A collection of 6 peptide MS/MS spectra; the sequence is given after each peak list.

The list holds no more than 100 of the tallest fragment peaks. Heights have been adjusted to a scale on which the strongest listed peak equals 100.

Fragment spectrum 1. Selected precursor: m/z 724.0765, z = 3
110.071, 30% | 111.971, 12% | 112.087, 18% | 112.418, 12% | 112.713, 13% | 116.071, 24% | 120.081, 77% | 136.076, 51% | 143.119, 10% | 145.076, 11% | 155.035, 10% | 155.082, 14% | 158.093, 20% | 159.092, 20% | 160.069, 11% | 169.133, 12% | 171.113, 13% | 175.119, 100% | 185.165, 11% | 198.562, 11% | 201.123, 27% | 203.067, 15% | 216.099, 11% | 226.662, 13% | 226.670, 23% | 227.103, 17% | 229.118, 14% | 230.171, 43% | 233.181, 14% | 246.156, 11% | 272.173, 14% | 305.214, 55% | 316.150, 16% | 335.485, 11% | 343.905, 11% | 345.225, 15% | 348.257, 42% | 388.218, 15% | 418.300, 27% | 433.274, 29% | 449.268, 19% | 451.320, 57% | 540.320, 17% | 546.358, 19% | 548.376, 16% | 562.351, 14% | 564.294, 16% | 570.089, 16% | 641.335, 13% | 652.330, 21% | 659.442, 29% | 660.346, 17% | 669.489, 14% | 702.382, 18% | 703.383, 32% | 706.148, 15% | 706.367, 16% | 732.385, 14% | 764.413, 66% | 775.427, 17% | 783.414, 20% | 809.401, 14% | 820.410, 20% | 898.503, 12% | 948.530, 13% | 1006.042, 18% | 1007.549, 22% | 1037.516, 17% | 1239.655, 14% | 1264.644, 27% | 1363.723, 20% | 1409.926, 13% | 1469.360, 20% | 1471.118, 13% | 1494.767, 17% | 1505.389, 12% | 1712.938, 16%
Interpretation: (+304.21)-QLLMVGGLDRYFQVAR (secure, 99%)
Mods: a TMTpro tag on the N-terminus
Explained intensity: 33%
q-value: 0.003
Observed mass: 2169.208 Da
Marked peaks: 112.087 -> imm. R-17 | 120.081 -> imm. F | 136.076 -> imm. Y | 158.093 -> y1-17 | 175.119 -> y1 | 246.156 -> y2 | 305.214 -> tag ion | 345.225 -> y3 | 433.274 -> b1 | 546.358 -> b2 | 641.335 -> y11^2 | 659.442 -> b3 | 783.414 -> y6 | 1037.516 -> y8-17 | 1264.644 -> y11-17 | 1363.723 -> y12-17 | 1494.767 -> y13-17

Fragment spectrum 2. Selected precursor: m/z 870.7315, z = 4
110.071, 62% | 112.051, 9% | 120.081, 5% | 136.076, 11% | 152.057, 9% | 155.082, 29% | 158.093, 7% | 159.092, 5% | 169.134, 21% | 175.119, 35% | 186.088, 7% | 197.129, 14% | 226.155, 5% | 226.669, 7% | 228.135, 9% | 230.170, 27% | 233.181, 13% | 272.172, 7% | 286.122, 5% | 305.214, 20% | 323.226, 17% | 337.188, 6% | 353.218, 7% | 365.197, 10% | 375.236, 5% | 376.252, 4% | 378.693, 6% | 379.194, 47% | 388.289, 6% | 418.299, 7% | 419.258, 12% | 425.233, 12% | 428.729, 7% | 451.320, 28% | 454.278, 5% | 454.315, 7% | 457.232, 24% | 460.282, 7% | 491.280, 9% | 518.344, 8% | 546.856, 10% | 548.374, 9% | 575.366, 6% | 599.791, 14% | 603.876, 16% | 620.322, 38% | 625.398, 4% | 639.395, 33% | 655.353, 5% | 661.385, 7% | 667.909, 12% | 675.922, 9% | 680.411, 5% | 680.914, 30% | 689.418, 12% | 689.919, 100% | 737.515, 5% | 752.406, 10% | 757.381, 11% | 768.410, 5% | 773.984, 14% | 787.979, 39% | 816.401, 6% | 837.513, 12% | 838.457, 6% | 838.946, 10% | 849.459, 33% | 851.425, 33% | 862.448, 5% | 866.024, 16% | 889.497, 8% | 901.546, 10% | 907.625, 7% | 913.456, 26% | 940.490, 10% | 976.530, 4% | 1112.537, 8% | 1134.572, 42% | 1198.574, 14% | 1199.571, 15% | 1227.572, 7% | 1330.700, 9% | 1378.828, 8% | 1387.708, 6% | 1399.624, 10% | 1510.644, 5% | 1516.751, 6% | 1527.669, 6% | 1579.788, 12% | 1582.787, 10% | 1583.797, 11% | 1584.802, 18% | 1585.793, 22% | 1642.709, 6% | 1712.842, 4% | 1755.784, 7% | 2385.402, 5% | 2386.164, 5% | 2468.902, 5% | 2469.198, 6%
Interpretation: (+304.21)-K(+304.21)AVQGGGATPVVGAVQGPVPGMPPM(+15.99)TQAPR (secure, 99%)
Mods: a TMTpro tag on the N-terminus, a TMTpro tag on K1 and oxidation on M25
Explained intensity: 45%
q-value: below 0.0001
Observed mass: 3478.897 Da
Marked peaks: 158.093 -> y1-17 | 175.119 -> y1 | 186.088 -> int(GGA) | 228.135 -> int(VGA) | 272.172 -> y2 | 286.122 -> int(PGM) | 305.214 -> tag ion | 353.218 -> int(PVVG) | 425.233 -> y8-64^2 | 454.315 -> b3^2 | 457.232 -> y8^2 | 518.344 -> b4^2 | 546.856 -> b5^2 | 575.366 -> b6^2 | 599.791 -> y11^2 | 603.876 -> b7^2 | 639.395 -> b8^2 | 655.353 -> y6-64 | 680.914 -> b9-18^2 | 689.919 -> b9^2 | 737.515 -> b1 | 752.406 -> y7-64 | 787.979 -> b11^2 | 816.401 -> y7 | 837.513 -> b12^2 | 849.459 -> y8-64 | 866.024 -> b13^2 | 901.546 -> b14^2 | 907.625 -> b3 | 913.456 -> y8 | 1134.572 -> y11-64 | 1198.574 -> y11 | 1199.571 -> y11 isotope | 1330.700 -> y13-64 | 1378.828 -> b9 | 1387.708 -> y14-64

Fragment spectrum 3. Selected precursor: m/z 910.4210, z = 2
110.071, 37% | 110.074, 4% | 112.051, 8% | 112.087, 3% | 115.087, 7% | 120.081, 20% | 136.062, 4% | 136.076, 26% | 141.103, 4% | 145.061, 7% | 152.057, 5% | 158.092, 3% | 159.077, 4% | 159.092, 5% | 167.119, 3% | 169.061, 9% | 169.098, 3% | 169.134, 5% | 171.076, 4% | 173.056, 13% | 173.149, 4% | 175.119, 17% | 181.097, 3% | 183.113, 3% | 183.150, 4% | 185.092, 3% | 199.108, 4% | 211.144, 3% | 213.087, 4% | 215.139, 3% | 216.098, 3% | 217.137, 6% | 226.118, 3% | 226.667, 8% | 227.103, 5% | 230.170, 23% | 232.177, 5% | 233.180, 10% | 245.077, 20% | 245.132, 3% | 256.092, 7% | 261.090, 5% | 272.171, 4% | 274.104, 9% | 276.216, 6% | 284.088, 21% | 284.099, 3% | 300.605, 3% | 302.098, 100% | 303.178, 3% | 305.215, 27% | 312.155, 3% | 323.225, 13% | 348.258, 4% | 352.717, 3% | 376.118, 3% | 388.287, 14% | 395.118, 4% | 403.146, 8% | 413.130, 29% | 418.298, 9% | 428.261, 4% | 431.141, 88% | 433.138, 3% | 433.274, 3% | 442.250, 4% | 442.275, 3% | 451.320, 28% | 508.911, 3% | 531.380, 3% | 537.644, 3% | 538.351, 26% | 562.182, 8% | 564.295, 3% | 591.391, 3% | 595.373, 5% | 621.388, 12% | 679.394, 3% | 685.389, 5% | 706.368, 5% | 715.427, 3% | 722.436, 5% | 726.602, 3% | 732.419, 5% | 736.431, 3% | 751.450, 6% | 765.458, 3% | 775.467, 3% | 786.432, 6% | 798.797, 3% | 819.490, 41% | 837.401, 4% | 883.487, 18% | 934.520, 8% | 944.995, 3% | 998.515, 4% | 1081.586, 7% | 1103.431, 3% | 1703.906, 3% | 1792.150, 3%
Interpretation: (+42.01)-SGDEMIFDPTM(+15.99)SK(+304.21) (secure, 99%)
Mods: acetylation on the N-terminus, oxidation on M11 and a TMTpro tag on K13
Explained intensity: 60%
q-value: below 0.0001
Observed mass: 1818.827 Da
Marked peaks: 120.081 -> imm. F | 145.061 -> int(GD-28) | 159.077 -> a2 | 169.061 -> b2-18 | 173.056 -> int(GD) | 181.097 -> int(PT-18) | 185.092 -> int(DP-28) | 199.108 -> int(PT) | 213.087 -> int(DP) | 217.137 -> int(MI-28) | 245.077 -> int(DE) | 245.132 -> int(MI) | 261.090 -> int(EM) | 274.104 -> a3 | 284.088 -> b3-18 | 302.098 -> b3 | 305.215 -> tag ion | 376.118 -> int(DEM) | 403.146 -> a4 | 413.130 -> b4-18 | 431.141 -> b4 | 433.138 -> int(GDEM) | 451.320 -> y1 | 538.351 -> y2 | 562.182 -> b5 | 564.295 -> y7-18^2 | 621.388 -> y3-64 | 685.389 -> y3 | 722.436 -> y4-64 | 786.432 -> y4 | 819.490 -> y5-64 | 883.487 -> y5 | 934.520 -> y6-64 | 998.515 -> y6 | 1081.586 -> y7-64

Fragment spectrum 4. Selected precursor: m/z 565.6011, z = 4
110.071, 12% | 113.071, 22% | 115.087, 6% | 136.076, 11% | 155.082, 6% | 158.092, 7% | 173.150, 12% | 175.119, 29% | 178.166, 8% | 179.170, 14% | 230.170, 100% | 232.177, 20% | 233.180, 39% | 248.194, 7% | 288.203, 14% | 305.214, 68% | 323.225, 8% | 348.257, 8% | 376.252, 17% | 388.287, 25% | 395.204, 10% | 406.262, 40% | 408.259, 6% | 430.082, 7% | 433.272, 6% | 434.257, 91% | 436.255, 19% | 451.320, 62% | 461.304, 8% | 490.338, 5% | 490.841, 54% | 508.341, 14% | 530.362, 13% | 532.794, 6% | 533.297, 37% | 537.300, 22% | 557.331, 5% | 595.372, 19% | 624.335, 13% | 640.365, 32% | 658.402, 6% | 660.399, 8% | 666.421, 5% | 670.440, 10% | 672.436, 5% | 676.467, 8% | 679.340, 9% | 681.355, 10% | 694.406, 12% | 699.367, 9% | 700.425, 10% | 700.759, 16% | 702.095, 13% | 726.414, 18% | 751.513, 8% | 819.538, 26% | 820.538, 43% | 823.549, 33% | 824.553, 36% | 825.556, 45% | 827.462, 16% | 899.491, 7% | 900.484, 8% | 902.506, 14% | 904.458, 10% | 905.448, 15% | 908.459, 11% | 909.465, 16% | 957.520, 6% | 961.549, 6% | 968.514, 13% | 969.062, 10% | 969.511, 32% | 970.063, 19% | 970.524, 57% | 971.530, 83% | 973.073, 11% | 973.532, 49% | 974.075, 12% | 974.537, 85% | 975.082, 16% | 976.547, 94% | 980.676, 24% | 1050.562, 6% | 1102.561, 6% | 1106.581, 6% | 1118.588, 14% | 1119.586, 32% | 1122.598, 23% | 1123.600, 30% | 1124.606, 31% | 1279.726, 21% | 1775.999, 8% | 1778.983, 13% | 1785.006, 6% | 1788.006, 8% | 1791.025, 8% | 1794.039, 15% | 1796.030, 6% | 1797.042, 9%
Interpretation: (+304.21)-AGK(+304.21)NQGDPK(+304.21)K(+304.21) (probable, 90%)
Mods: a TMTpro tag on the N-terminus, a TMTpro tag on K3, a TMTpro tag on K9 and a TMTpro tag on K10
Explained intensity: 14%
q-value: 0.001
Observed mass: 2258.375 Da
Marked peaks: 305.214 -> tag ion | 348.257 -> a1 | 376.252 -> b1 | 433.272 -> b2 | 451.320 -> y1 | 490.841 -> y3^2 | 640.365 -> b7^2 | 980.676 -> y3 | 1279.726 -> b7

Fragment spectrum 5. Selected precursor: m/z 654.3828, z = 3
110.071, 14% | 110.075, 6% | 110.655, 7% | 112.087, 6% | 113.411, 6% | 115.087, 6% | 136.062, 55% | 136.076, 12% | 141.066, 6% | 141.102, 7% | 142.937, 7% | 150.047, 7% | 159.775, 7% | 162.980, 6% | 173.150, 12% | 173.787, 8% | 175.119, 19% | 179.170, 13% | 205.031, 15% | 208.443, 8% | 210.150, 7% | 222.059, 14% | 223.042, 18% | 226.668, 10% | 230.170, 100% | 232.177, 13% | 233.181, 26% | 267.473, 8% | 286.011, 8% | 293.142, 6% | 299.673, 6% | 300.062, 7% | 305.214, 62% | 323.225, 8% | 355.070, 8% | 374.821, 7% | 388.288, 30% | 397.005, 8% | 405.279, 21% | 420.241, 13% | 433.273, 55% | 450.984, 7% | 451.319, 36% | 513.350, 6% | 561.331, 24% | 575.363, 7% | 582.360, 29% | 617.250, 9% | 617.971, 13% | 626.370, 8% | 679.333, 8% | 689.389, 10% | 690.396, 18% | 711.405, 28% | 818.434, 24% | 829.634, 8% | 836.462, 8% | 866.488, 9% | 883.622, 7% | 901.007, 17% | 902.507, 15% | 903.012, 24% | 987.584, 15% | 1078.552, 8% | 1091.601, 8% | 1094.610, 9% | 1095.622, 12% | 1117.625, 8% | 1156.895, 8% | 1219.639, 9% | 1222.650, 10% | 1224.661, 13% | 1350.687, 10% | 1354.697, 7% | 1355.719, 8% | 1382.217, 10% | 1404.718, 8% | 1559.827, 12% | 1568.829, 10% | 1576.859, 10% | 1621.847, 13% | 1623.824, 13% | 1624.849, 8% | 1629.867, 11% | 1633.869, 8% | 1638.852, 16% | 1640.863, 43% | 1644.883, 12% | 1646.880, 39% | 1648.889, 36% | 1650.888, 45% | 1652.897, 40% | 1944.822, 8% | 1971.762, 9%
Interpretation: (+304.21)-QQQEK(+304.21)EMK(+304.21) (secure, 99%)
Mods: a TMTpro tag on the N-terminus, a TMTpro tag on K5 and a TMTpro tag on K8
Explained intensity: 21%
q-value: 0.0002
Observed mass: 1960.127 Da
Marked peaks: 305.214 -> tag ion | 405.279 -> a1 | 433.273 -> b1 | 451.319 -> y1 | 561.331 -> b2 | 582.360 -> y2 | 689.389 -> b3 | 690.396 -> b6^2 | 711.405 -> y3 | 818.434 -> b4

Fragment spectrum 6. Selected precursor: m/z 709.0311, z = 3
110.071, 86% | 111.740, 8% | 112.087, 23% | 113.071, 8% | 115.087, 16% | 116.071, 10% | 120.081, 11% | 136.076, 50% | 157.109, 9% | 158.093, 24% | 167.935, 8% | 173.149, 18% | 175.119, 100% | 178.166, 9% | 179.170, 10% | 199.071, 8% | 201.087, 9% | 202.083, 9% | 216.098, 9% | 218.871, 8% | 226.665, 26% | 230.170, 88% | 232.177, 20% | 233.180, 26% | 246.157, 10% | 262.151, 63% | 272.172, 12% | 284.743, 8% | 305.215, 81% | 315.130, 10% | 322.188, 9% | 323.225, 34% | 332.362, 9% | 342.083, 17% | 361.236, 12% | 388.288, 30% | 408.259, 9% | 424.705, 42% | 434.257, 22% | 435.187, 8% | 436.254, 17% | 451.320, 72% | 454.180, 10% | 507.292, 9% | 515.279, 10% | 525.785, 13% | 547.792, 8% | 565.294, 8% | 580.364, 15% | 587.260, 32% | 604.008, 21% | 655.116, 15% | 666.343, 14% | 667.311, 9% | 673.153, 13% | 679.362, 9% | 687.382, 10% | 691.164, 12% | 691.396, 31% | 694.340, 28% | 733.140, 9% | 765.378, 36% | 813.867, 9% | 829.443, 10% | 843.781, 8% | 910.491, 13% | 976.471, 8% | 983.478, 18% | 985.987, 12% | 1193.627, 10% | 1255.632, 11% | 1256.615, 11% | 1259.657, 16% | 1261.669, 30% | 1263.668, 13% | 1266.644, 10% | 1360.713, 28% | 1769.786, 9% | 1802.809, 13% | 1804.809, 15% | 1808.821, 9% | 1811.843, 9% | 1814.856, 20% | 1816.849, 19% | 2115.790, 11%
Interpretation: (+304.21)-EMEAPGGPSEDRGGK(+304.21) (probable, 90%)
Mods: a TMTpro tag on the N-terminus and a TMTpro tag on K15
Explained intensity: 21%
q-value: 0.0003
Observed mass: 2124.071 Da
Marked peaks: 112.087 -> imm. R-17 | 305.215 -> tag ion | 361.236 -> y4^2 | 434.257 -> b1 | 451.320 -> y1 | 565.294 -> b2 | 666.343 -> a3 | 694.340 -> b3 | 765.378 -> b4 | 976.471 -> b7 | 1263.668 -> y10 | 1360.713 -> y11

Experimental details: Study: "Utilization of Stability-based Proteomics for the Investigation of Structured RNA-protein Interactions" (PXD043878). This one is from Homo sapiens. Conditions of this sample: strain: LNCaP; material: nuclear lysate. Digestion of the proteins employed trypsin. Data were collected with HCD fragmentation on Orbitrap Exploris 480.